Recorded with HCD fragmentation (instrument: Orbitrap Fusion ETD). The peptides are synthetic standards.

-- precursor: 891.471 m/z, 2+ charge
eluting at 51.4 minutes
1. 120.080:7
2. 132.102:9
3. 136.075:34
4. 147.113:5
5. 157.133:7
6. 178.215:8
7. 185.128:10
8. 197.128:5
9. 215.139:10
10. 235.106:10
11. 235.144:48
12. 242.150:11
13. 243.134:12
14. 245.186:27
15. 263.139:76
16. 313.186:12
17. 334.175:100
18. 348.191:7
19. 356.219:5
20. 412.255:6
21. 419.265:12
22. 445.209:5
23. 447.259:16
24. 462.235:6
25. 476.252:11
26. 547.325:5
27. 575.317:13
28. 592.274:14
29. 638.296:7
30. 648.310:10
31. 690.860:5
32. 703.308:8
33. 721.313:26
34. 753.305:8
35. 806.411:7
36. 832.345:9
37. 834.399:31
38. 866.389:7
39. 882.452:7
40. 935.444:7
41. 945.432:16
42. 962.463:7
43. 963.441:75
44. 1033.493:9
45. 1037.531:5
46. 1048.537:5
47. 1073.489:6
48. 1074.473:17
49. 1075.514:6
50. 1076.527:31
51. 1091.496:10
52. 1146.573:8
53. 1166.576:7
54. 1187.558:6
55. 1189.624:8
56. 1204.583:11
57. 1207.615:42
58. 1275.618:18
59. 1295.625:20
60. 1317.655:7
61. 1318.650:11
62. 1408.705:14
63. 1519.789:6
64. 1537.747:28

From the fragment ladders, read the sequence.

With m/z 891.471 and charge 2+, the precursor has a neutral mass of 1780.927 Da.

From the C-terminus, the y series, with water plus one proton (19.018) as its origin:
y1 132.102: +113.084 = L/I
y2 245.186: +113.084 = L/I
y? 882.452: +637.266 = residues not identified by this step
y? 1207.615: +325.163 = residues not identified by this step
y? 1519.789: +312.174 = residues not identified by this step
The gap from the last y ion to the whole peptide (MH+) is 262.15, which corresponds to a gap, perhaps V + Y

b series (read from the N-terminus; start 1.007, a proton):
b2 263.139: +262.132 = a gap, perhaps V + Y
b3 334.175: +71.036 = A
b4 447.259: +113.084 = L/I
b5 575.317: +128.058 = Q
b? 1037.531: +462.214 = residues not identified by this step
b? 1166.576: +129.045 = E
b? 1295.625: +129.049 = E
b? 1408.705: +113.080 = L/I
b? 1537.747: +129.042 = E
From the final b ion to the full peptide (MH+, water subtracted): 226.18 = maybe L/I + L/I

Joining the ladders at b 1037.531 and y 882.452: 137.04 = H

The steps fix [gap 262.132]ALQ[gap 325.163]HEELELL, where a mass stands for residues that they leave open. Mass does not tell L from I, so L stands for either.

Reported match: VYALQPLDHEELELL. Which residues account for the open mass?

VY weighs 262.132, for the gap of 262.132.
PLD weighs 325.164, for the gap of 325.163.
Its calculated mass is 1780.925 Da, and the precursor gives 1780.927.

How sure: 0.99
Identified fragments: 132.10: y1, 136.08: Y immonium, 157.13: internal-AL-CO, 185.13: internal-AL, 215.14: internal-EL-CO, 235.11: internal-YA, 235.14: a2, 242.15: internal-LQ, 243.13: internal-EL, 245.19: y2, 263.14: b2, 313.19: internal-ALQ, 334.18: b3, 348.19: internal-YAL, 356.22: y3-H2O, 419.27: a4, 447.26: b4, 476.25: internal-YALQ, 547.33: a5, 575.32: b5, 592.27: internal-PLDHE, 648.31: b11²⁺, 721.31: internal-PLDHEE, 882.45: y7, 1037.53: b9, 1166.58: b10, 1189.62: y10-H2O, 1207.62: y10, 1295.63: b11, 1317.66: y11-H2O, 1318.65: y11-NH3, 1408.71: b12, 1519.79: y13, 1537.75: b13